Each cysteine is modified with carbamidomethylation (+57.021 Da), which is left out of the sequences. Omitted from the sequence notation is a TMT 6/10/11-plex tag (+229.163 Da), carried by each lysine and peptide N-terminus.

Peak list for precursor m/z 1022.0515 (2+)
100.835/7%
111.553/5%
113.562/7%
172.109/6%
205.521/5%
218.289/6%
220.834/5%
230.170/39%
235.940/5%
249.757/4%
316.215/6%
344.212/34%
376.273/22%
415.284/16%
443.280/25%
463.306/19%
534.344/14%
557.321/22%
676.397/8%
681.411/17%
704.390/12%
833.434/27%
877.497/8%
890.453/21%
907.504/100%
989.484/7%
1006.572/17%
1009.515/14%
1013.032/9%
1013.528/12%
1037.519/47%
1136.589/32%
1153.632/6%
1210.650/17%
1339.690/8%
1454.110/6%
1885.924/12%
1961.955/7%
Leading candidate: NVNFEGFVPEFASK 0.99
Mods: only the fixed ones | Precursor error: +0.3 ppm | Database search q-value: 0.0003 | Source protein: Protein transport protein sec16 (SEC16A, A0A8V1A7G0) | Residues: 977-990 | Species: Gallus gallus | Precursor neutral mass: 2042.088 Da
Explained peaks:
376.273 → y(1)+
463.306 → y(2)+
534.344 → y(3)+
681.411 → y(4)+
907.504 → y(6)+
1006.572 → y(7)+
1153.632 → y(8)+
344.212 → b(1)+
443.280 → b(2)+
557.321 → b(3)+
704.390 → b(4)+
833.434 → b(5)+
890.453 → b(6)+
1037.519 → b(7)+
1136.589 → b(8)+
316.215 → a(1)+
415.284 → a(2)+
676.397 → a(4)+
1013.032 → prec-H2O++
1013.528 → prec-NH3++
230.170 → tag ion

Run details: The specimen is from Gallus gallus. Experimental condition: strain: specific-pathogen-free chicken; material: bursa of Fabricius; fraction: 5. The sample was digested using trypsin. Instrument: Q Exactive Plus, HCD.